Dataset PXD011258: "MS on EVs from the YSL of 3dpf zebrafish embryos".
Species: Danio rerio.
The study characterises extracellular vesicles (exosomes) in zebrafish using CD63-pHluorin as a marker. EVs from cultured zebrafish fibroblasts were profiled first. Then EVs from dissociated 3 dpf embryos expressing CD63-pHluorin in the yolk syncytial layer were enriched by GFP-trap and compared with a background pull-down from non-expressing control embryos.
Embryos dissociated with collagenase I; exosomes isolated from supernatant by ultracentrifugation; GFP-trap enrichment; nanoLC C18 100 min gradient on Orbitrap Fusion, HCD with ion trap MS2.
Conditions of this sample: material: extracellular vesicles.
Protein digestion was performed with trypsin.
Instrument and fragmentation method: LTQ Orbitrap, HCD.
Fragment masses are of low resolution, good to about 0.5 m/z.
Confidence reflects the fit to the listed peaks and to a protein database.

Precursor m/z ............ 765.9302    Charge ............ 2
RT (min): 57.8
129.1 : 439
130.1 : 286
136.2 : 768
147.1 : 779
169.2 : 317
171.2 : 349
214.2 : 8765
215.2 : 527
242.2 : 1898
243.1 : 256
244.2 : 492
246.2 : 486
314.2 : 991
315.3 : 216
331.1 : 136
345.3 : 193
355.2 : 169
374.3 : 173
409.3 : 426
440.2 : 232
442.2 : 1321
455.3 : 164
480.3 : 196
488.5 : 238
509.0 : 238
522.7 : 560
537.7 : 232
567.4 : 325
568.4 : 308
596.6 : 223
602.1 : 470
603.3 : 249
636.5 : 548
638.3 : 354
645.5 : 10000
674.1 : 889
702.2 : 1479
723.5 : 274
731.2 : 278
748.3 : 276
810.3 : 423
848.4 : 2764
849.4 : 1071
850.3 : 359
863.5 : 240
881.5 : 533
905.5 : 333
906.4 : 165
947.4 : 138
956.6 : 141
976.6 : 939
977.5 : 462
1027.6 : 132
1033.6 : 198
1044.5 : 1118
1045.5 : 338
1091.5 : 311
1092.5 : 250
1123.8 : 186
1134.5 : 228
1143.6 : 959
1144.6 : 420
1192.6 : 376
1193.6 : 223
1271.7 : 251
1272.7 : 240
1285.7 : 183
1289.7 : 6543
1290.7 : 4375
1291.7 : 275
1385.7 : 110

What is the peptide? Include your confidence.
[Carbamidomethyl]-ALPTDKPLASAYVK
Estimated confidence: very likely

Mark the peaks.
136.2 imm. Y, 147.1 y(1), 214.2 a(2), 242.2 b(2), 246.2 y(2), 409.3 y(3), 440.2 b(4), 480.3 y(4), 567.4 y(5), 638.3 y(6), 645.5 y(12)++, 702.2 y(13)++, 848.4 y(8), 849.4 y(8) isotope, 976.6 y(9), 977.5 y(9) isotope, 1033.6 b(10)-H2O, 1192.6 y(11), 1193.6 y(11) isotope, 1271.7 y(12)-H2O, 1285.7 b(12), 1289.7 y(12), 1290.7 y(12) isotope, 1385.7 y(13)-NH3